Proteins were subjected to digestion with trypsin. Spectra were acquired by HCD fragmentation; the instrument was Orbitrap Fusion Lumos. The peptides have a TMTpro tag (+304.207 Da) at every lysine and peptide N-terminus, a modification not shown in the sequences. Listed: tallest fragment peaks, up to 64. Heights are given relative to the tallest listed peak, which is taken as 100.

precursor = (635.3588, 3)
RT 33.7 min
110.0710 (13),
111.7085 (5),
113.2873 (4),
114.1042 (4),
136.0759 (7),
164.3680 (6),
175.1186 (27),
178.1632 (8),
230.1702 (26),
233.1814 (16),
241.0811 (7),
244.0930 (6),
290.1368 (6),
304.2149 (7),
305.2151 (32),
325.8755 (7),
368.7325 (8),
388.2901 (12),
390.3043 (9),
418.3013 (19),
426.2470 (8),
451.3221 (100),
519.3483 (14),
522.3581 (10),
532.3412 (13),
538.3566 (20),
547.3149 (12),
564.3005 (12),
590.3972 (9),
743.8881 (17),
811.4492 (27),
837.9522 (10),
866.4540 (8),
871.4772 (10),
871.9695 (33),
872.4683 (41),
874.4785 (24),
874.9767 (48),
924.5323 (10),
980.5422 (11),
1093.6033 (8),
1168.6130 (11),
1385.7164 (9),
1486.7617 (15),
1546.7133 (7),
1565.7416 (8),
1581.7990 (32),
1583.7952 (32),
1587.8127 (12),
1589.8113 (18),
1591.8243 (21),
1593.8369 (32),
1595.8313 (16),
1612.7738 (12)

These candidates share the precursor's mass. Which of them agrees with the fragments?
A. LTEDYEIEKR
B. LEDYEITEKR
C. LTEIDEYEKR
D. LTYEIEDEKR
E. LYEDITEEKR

Answer: D
Matches among the b and y ions: 9 for A, 7 for B, 9 for C, 15 for D and 7 for E.

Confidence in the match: 0.99
Identified fragments:
305.2151  intact tag
811.4492  b4+
175.1186  y1+
418.3013  b1+
743.8881  y9++
1486.7617  y9+
519.3483  b2+
547.3149  y6++
980.5422  y5+
1168.6130  b7+
924.5323  b5+
390.3043  a1+
590.3972  y2-NH3+
1385.7164  y8+
368.7325  y3++
426.2470  y4++
1093.6033  y6+
136.0759  imm. Y
304.2149  y2++